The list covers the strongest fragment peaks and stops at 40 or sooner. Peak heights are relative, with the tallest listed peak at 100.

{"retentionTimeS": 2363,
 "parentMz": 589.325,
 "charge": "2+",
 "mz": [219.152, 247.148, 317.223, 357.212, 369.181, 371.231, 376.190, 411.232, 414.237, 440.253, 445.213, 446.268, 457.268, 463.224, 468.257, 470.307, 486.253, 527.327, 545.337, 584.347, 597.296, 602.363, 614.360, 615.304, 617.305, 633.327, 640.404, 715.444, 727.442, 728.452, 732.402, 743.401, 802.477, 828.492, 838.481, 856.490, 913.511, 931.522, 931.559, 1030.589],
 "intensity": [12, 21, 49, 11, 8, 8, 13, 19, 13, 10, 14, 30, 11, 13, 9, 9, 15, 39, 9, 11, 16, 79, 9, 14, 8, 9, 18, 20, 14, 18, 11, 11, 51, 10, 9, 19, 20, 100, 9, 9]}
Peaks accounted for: a2 219.152, b2 247.148, y3 317.223, EKI internal 371.231, b3 376.190, b4-H2O 445.213, y4 446.268, b4 463.224, VEKI internal 470.307, y5-H2O 527.327, y5 545.337, y6-H2O 584.347, y6 602.363, b6 633.327, y7 715.444, b7 732.402, y8 802.477, y9-H2O 913.511, y9 931.522, y10 1030.589
ID: FVESLGVEKIG
Certainty: high
Other candidates: none
Calculated monoisotopic mass: 1176.6390 Da; Bonds covered: 8 of 10; Peptide ends: one end was not made by the enzyme

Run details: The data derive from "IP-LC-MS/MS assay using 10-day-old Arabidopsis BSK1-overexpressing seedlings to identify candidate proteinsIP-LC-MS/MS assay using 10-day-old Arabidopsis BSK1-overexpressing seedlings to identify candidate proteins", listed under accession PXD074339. organism=Arabidopsis thaliana. The study seeks proteins that interact with the kinase BSK1 in Arabidopsis. The sample: material: seedlings; time: 10 days; extract: anti-GFP immunoprecipitation. Protease used: trypsin. The measurements used timsTOF Pro as the mass spectrometer and CID for fragmentation.